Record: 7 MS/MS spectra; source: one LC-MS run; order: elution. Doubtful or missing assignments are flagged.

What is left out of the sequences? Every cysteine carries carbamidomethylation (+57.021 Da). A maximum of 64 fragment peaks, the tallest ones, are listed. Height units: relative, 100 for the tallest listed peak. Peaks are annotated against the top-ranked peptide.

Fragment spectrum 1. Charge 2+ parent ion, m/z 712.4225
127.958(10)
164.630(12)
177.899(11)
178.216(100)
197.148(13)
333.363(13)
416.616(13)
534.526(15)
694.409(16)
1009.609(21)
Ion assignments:
| m/z | ion |
|---|---|
| 1009.609 | y9 |
Proposed peptides:
  AGGTKPK(gg)KPVGAAK (confidence 25%)
  AGGTKPKK(gg)PVGAAK (confidence 20%)
  AGGTKPKKPVGAAK(gg) (confidence 10%)
The fragments leave the site open.
Observed mass: 1422.830 Da

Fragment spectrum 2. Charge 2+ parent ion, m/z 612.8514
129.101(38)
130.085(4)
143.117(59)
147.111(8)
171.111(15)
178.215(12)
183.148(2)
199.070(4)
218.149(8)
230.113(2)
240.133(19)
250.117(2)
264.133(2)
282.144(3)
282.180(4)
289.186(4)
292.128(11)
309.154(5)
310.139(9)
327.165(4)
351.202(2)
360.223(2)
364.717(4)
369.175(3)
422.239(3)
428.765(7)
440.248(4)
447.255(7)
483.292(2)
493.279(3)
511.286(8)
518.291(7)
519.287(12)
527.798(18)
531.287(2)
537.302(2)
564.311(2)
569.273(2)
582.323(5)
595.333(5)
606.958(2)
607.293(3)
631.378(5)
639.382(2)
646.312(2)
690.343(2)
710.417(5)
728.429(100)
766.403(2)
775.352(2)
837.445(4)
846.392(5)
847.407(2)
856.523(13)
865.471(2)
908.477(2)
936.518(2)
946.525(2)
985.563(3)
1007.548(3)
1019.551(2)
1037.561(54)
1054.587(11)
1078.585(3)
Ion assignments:
| m/z | ion |
|---|---|
| 129.101 | y1-H2O |
| 218.149 | y2 |
| 147.111 | y1 |
| 289.186 | y3 |
| 130.085 | y1-NH3 |
| 1078.585 | b9 |
| 1007.548 | b8 |
| 564.311 | y5 |
| 936.518 | b7 |
| 531.287 | b9-NH3²⁺ |
Proposed peptides:
  KRYGRFQAAK (confidence 90%)
Precursor mass error: -0.4 ppm | Share of listed intensity explained: 14% | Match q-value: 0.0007 | Protein: Divergent protein kinase domain 2A (DIPK2A, Q8NDZ4) | Observed mass: 1223.688 Da

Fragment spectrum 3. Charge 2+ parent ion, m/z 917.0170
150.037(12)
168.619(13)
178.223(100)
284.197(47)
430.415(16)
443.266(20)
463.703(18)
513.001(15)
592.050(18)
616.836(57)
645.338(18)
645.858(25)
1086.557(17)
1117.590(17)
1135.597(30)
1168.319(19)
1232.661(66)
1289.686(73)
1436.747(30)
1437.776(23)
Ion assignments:
| m/z | ion |
|---|---|
| 1289.686 | y12 |
| 1232.661 | y11 |
| 616.836 | y11²⁺ |
| 284.197 | b3 |
| 1436.747 | y13 |
| 1135.597 | y10 |
| 645.338 | y12²⁺ |
| 1117.590 | y10-H2O |
Proposed peptides:
  GILLFGPPGTGK(gg)SYLAK (confidence 50%)
  GILLFGPPGTGKSYLAK(gg) (confidence 40%)
The fragments leave the site open.
Observed mass: 1832.019 Da

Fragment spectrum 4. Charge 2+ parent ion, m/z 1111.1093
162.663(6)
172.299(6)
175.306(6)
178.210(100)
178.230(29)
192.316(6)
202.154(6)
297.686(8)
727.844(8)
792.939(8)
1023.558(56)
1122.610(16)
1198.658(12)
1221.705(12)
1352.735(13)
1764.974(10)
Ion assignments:
| m/z | ion |
|---|---|
| 1023.558 | y10 |
| 1352.735 | b12 |
| 1198.658 | b10 |
| 1221.705 | y12 |
| 1764.974 | y16 |
Proposed peptides:
  VTQQGLK(gg)MVVPGLDGAQIPR (confidence 90%)
Precursor mass error: -0.4 ppm | Share of listed intensity explained: 34% | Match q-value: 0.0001 | Protein: Fatty acid synthase (FASN, P49327) | Observed mass: 2220.204 Da

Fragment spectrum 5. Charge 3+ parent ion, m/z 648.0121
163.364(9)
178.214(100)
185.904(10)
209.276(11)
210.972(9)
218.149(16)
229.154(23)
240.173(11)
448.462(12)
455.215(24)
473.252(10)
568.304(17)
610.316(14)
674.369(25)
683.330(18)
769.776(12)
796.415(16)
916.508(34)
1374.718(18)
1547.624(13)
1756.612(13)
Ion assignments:
| m/z | ion |
|---|---|
| 916.508 | y7 |
| 674.369 | y6 |
| 455.215 | b4 |
| 1374.718 | y11 |
| 568.304 | b5 |
| 218.149 | y2 |
| 796.415 | b7 |
| 610.316 | y15³⁺ |
| 473.252 | internal MVK(gg) |
Proposed peptides:
  IPDEIIDMVK(gg)EEVVAK (confidence 90%)
Precursor mass error: +0.8 ppm | Share of listed intensity explained: 42% | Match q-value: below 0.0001 | Protein: U6 snRNA-associated Sm-like protein LSm4 (LSM4, Q9Y4Z0) | Observed mass: 1941.014 Da

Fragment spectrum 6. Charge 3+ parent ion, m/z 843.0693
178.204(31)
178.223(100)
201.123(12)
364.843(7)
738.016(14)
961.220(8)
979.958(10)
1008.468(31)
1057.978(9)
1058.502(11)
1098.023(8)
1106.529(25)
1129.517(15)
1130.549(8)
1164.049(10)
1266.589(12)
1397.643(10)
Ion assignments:
| m/z | ion |
|---|---|
| 1008.468 | y16²⁺ |
| 1106.529 | y18²⁺ |
| 1129.517 | y8 |
| 738.016 | y18³⁺ |
| 1266.589 | y9 |
| 201.123 | b2 |
| 1058.502 | b18-NH3²⁺ |
| 979.958 | y15²⁺ |
| 1164.049 | y19²⁺ |
| 1397.643 | y10 |
| 1098.023 | y18-NH3²⁺ |
Proposed peptides:
  VTDPVGDIVSFMHSFEEK(gg)YGR (confidence 90%)
Precursor mass error: +0.5 ppm | Share of listed intensity explained: 49% | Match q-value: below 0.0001 | Protein: FAS-associated factor 2 (FAF2, Q96CS3) | Observed mass: 2526.186 Da

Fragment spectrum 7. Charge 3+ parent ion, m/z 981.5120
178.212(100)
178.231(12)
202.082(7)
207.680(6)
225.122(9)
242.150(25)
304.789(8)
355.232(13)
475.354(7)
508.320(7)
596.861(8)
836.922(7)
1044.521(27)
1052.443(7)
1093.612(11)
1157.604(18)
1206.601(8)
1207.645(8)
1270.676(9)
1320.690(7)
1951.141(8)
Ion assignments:
| m/z | ion |
|---|---|
| 1044.521 | y10 |
| 242.150 | b2 |
| 1157.604 | y11 |
| 355.232 | b3 |
| 1270.676 | y12 |
| 225.122 | b2-NH3 |
| 508.320 | y4 |
| 836.922 | b14²⁺ |
Proposed peptides:
  IQLINNM(ox)LDKVNEMIIGGGM(ox)AFTFLK (confidence 35%)
  IQLINNMLDKVNEM(ox)IIGGGM(ox)AFTFLK (confidence 25%)
The fragments leave the site open.
Observed mass: 2941.514 Da

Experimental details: The specimen is from Homo sapiens. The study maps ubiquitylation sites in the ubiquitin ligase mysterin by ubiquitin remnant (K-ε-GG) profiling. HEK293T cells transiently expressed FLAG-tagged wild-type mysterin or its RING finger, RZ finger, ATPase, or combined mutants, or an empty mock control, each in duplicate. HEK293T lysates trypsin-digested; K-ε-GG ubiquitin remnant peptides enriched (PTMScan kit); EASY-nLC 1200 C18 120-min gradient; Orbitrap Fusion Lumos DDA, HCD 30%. Sample conditions: strain: HEK293T; material: cells; genotype: mysterin RING finger and ATPase mutant (H4014N/K2426A/K2775A) overexpression; extract: K-ε-GG ubiquitin remnant peptide enrichment. The protein sample was treated with trypsin for digestion. Mass spectrometer: Orbitrap Fusion Lumos. Fragmentation method: HCD.